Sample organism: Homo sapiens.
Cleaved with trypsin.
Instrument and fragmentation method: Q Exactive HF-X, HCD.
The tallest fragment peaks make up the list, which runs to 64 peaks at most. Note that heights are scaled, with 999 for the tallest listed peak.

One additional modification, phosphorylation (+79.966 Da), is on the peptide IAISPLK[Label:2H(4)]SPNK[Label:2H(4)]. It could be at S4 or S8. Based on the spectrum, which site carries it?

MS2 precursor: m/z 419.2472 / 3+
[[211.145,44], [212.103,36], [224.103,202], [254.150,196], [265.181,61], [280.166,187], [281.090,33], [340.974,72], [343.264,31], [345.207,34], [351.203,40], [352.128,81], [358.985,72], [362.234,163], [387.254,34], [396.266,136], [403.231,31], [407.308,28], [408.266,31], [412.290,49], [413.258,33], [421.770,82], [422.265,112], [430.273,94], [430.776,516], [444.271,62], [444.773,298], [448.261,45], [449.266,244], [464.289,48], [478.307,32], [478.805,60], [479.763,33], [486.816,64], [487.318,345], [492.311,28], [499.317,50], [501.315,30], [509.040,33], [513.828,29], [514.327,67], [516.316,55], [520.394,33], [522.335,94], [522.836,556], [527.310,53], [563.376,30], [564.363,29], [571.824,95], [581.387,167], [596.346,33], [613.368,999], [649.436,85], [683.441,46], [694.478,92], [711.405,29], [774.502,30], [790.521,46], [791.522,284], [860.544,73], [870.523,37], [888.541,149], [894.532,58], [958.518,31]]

y4+ at 449.266, y5+ at 581.387 and y7+ at 791.522 will fit S4 but will not fit S8. Answer: S4 (IAIS[Phospho]PLK[Label:2H(4)]SPNK[Label:2H(4)]).

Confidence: 99%
Fragment ions:
265.181 y2+
362.234 y3+
449.266 y4+
581.387 y5+
694.478 y6+
791.522 y7+
396.266 y7++
958.518 y8+
479.763 y8++
571.824 y10++
345.207 y3-NH3+
563.376 y5-H2O+
564.363 y5-NH3+
774.502 y7-NH3+
860.544 y8-H3PO4+
430.776 y8-H3PO4++
487.318 y9-H3PO4++
522.836 y10-H3PO4++
464.289 b5-H3PO4+
211.145 internal PL
212.103 internal PN
281.090 internal IS[Phospho]
343.264 internal PLK[Label:2H(4)]
352.128 internal AIS[Phospho]